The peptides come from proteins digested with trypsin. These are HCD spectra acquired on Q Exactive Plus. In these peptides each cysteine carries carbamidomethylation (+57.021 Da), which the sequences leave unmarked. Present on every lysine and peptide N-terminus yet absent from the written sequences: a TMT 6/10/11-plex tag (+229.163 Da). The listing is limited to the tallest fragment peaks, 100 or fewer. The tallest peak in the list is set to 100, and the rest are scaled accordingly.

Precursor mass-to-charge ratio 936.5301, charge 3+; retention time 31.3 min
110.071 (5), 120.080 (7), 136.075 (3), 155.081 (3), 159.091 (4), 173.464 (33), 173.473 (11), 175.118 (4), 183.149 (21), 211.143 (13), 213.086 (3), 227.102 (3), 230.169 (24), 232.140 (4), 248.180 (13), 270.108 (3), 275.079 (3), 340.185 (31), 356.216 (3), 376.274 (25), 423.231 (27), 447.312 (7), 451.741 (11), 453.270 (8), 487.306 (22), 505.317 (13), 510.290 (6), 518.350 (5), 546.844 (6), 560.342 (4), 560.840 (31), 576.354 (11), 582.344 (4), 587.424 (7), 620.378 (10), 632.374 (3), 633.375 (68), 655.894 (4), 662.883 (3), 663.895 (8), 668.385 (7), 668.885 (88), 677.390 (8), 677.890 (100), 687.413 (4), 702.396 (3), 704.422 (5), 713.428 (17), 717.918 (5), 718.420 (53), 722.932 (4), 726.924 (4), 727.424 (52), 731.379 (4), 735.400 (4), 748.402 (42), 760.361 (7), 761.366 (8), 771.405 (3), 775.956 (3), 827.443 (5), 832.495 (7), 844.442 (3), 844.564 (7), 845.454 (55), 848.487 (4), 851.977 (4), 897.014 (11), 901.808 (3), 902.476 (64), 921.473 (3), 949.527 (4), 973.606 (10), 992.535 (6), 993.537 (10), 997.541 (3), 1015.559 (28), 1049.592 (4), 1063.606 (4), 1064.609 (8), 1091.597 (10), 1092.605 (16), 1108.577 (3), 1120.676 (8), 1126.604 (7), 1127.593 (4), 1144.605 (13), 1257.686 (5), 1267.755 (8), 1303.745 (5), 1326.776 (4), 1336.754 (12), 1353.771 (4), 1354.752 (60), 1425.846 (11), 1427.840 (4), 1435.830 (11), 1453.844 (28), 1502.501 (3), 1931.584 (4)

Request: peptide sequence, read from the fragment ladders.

Neutral precursor mass: 2806.568 Da, from m/z 936.5301 at charge 3+.

The y-ion series, read from the C-terminus, with a start of 19.018 (water plus a proton):
y1 376.274: +357.256 = K(+229.16)
y2 505.317: +129.043 = E
y3 576.354: +71.037 = A
y4 633.375: +57.021 = G
y5 748.402: +115.027 = perhaps D
y6 845.454: +97.052 = P
y7 902.476: +57.022 = G
y8 1015.559: +113.083 = L/I
y9 1144.605: +129.046 = E
y10 1257.686: +113.081 = L/I
What remains between the final y ion and the whole peptide (MH+)? 1549.89 = a stretch of undetermined residues

Take a proton (1.007) as the start and read the b series from the N-terminus:
b1 587.424: +586.417 = K(+229.16) with the terminal +229.16
b? 844.564: +257.140 = possibly R + T
b? 973.606: +129.042 = E
b? 1120.676: +147.070 = F
b? 1453.844: +333.168 = a stretch of undetermined residues

From b 1453.844, y 1257.686 and the neutral mass: 97.05 = P

From these steps alone: K(257.140 Da)EF(333.168 Da)PLELGP(115.027 Da)GAEK. L = Leu or Ile.

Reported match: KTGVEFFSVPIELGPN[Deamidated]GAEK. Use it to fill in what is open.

TGV weighs 257.138, for the gap of 257.140.
FSV weighs 333.169, for the gap of 333.168.
N[Deamidated] weighs 115.027, for the gap of 115.027.
Whole peptide: calculated 2806.573 Da, measured 2806.568.

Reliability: confident
Annotation:
  120.08 immonium F
  155.08 int(GP)
  183.15 int(PI-28)
  211.14 int(PI)
  213.09 int(PN[Deamidated])
  230.17 intact tag
  270.11 int(GPN[Deamidated])
  340.19 int(PIE)
  356.22 int(IEL)
  376.27 y1
  423.23 y6^2
  451.74 y7^2
  453.27 int(PIEL)
  487.31 b5^2
  505.32 y2
  510.29 int(PIELG)
  560.84 b6^2
  576.35 y3
  587.42 b1
  633.38 y4
  668.89 b8-18^2
  677.89 b8^2
  718.42 b9-18^2
  727.42 b9^2
  731.38 y5-17
  748.40 y5
  775.96 b10^2
  827.44 y6-18
  832.50 b11^2
  844.56 b4
  845.45 y6
  897.01 b12^2
  902.48 y7
  973.61 b5
  997.54 y8-18
  1015.56 y8
  1120.68 b6
  1144.61 y9
  1257.69 y10
  1336.75 b8-18
  1425.85 a9
  1435.83 b9-18
  1453.84 b9